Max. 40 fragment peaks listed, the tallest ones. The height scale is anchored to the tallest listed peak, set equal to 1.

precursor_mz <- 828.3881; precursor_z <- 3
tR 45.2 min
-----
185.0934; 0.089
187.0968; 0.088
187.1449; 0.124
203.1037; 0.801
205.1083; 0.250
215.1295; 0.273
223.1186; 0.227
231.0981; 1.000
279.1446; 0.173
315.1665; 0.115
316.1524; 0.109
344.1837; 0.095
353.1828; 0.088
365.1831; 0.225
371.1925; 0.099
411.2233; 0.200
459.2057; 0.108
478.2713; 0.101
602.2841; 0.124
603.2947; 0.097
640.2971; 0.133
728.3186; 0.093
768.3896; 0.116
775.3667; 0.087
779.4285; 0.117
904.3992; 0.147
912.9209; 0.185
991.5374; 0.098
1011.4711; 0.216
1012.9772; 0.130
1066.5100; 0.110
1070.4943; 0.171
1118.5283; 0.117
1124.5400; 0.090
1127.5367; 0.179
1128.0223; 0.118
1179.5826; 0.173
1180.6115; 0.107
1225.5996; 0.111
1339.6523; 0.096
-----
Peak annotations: 411.2233 is y3, 640.2971 is y5, 768.3896 is y6, 1011.4711 is y8, 1124.5400 is y9, 1225.5996 is y10, 1339.6523 is y11, 912.9209 is y15++, 1012.9772 is y17++, 1070.4943 is y18++, 231.0981 is b2, 344.1837 is b3, 459.2057 is b4, 904.3992 is y15-NH3++, 1118.5283 is y19-NH3++, 203.1037 is a2, 315.1665 is internal SLN, 316.1524 is internal LDS
ID: TELDSLNQNENTIENKNDYTK - 99%
PTMs: none | Mass error: -1.4 ppm | Intensity explained: 56% | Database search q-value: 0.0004 | From protein: RanBD1 domain-containing protein (PF3D7_0404300, Q8I1Y6) | Position in protein: 35-55 | Protein's organism: Plasmodium falciparum | Order not fixed by the main ion series: T1-E2, S5-L6, N7-E10, E14-N15, N17-D18, Y19-K21

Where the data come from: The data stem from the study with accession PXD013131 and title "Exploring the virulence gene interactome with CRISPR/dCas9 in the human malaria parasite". Origin (species): Plasmodium falciparum 3D7. Sample details: strain: 3D7. Enzyme: trypsin. Note that the data were acquired on Q Exactive HF-X with HCD fragmentation.